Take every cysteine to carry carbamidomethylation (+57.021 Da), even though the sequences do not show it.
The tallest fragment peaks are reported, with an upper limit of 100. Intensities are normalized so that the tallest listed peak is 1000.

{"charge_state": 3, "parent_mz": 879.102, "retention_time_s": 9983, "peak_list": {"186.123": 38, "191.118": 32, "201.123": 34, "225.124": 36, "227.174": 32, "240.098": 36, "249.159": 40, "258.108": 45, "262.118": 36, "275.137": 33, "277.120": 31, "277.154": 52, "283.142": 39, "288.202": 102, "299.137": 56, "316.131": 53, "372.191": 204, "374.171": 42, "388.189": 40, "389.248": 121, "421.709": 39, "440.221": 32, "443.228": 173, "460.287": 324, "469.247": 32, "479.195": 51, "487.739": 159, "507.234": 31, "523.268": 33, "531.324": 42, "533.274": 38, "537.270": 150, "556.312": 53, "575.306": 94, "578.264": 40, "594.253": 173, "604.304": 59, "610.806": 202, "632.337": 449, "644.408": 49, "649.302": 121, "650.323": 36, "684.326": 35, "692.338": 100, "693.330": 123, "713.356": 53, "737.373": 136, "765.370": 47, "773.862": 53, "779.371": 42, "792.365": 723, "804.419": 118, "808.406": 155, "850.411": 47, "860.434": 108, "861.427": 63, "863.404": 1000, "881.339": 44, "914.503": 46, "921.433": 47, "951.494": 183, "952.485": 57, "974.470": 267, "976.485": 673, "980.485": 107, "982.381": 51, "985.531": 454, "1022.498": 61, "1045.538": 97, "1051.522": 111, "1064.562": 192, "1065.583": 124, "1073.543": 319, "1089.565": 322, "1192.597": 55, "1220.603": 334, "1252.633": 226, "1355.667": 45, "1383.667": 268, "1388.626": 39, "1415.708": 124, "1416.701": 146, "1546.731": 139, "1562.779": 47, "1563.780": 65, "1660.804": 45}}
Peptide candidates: {"RPASEATFNVFYYLLACGDATLR": "99%"}
PTMs: only the fixed ones
Explained intensity: 64%
Protein's organism: Mus musculus
Stretches of unproven order: R1-T7, L22-R23
Peak labels: y3-H2O++ 186.123 | int LL 227.174 | int YL-CO 249.159 | int FN 262.118 | int YL 277.154 | y2 288.202 | y3 389.248 | b8-H2O++ 421.709 | y4 460.287 | b9++ 487.739 | b5-H2O 523.268 | b10++ 537.270 | y5 575.306 | b11++ 610.806 | y6 632.337 | b12++ 692.338 | b7 713.356 | b13++ 773.862 | y7 792.365 | b8 860.434 | y8 863.404 | b9 974.470 | y9 976.485 | b18-NH3++ 1022.498 | a10 1045.538 | b10 1073.543 | y10 1089.565 | b11 1220.603 | y11 1252.633 | a12 1355.667 | b12 1383.667 | y12 1415.708 | y12 isotope 1416.701 | b13 1546.731 | y13 1562.779 | y13 isotope 1563.780

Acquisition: The sample was prepared from Mus musculus. Sample conditions: material: whole brain lysate immunoprecipitate; treatment: anti-Gαo IP, GDP; dose: 100 µM nucleotide; extract: gel plug in-gel tryptic digest. Digestion enzyme: trypsin. The spectra were recorded on Q Exactive Plus.